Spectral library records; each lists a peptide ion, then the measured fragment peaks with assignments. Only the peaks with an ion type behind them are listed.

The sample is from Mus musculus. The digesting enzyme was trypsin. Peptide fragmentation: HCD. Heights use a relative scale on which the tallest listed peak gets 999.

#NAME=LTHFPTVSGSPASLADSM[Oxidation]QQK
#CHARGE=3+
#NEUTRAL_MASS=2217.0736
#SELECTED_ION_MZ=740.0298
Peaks
  101.072|84 (imm. Q)
  110.072|210 (imm. H)
  120.081|457 (imm. F)
  129.103|387 (y1-18)
  130.087|116 (y1-17)
  147.113|381 (y1)
  238.119|299 (int SPA-18)
  244.130|87 (int VSG)
  256.129|275 (int SPA)
  352.199|100 (b3)
  499.267|263 (b4)
  505.260|86 (b10-18^2)
  562.791|89 (b11^2)
  573.301|81 (y5-64)
  596.287|424 (y11^2)
  637.298|316 (y5)
  752.324|548 (y6)
  759.365|244 (y7-64)
  796.438|219 (b7)
  823.363|999 (y7)
  883.468|73 (b8)
  936.447|217 (y8)
  959.477|115 (y9-64)
  1009.510|375 (b10-18)
  1023.481|375 (y9)
  1027.521|484 (b10)
  1094.518|209 (y10)
  1191.570|99 (y11)
  1264.634|118 (b13-18)
END
Match confidence: 99%

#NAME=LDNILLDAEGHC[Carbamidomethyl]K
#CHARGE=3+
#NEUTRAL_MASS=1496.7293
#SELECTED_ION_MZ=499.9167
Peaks
  102.055|157 (imm. E)
  110.072|167 (imm. H)
  129.102|968 (y1-18)
  130.086|67 (y1-17)
  147.113|188 (y1)
  201.124|593 (a2)
  229.118|556 (b2)
  307.143|199 (y2)
  315.166|58 (a3)
  326.135|60 (b3-17)
  341.218|137 (int NIL)
  343.161|699 (b3)
  351.155|57 (y6^2)
  428.250|210 (a4)
  444.202|124 (y3)
  456.246|183 (b4)
  465.211|62 (y8^2)
  521.753|280 (y9^2)
  630.267|243 (y5)
  683.292|64 (y6-18)
  701.304|388 (y6)
  798.319|61 (y7-18)
  816.331|999 (y7)
  929.415|805 (y8)
  1042.498|498 (y9)
END
Match confidence: 99%

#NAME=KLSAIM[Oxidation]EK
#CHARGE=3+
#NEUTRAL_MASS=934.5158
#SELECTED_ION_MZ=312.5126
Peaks
  102.056|46 (imm. E)
  129.103|739 (y1-18)
  130.086|217 (y1-17)
  147.113|421 (y1)
  224.176|50 (b2-18)
  225.160|48 (b2-17)
  242.186|64 (b2)
  258.145|322 (y2-18)
  276.156|179 (y2)
  329.219|116 (b3)
  359.193|390 (y3-64)
  372.260|231 (a4)
  382.244|53 (b4-18)
  383.229|162 (b4-17)
  400.255|658 (b4)
  423.190|999 (y3)
  472.277|141 (y4-64)
  513.340|65 (b5)
  536.275|157 (y4)
  630.346|122 (y6-64)
END
Match confidence: 99%

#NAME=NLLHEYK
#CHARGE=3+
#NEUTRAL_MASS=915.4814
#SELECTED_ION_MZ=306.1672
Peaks
  110.072|254 (imm. H)
  129.103|592 (y1-18)
  130.087|329 (y1-17)
  136.076|231 (imm. Y)
  147.113|447 (y1)
  200.140|136 (a2)
  288.643|999 (y4^2)
  310.177|247 (y2)
  336.180|63 (y5-18^2)
  345.185|841 (y5^2)
  380.194|67 (int LHE)
  421.209|212 (y3-18)
  439.219|132 (y3)
  576.279|268 (y4)
END
Match confidence: 99%

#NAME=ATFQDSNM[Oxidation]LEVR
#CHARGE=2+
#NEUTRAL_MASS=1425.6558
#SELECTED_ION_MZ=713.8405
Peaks
  101.072|93 (imm. Q)
  120.081|999 (imm. F)
  145.097|105 (a2)
  173.092|113 (b2)
  175.119|455 (y1)
  274.187|201 (y2)
  302.150|186 (b3-18)
  391.162|53 (int FQD)
  403.231|105 (y3)
  545.254|125 (y9-18^2)
  777.392|56 (y6)
  800.427|184 (y7-64)
  864.425|232 (y7)
  915.455|359 (y8-64)
  961.441|33 (y8-18)
  979.453|547 (y8)
  1043.511|96 (y9-64)
  1090.484|46 (y9-17)
  1107.512|157 (y9)
  1254.575|38 (y10)
END
Match confidence: 99%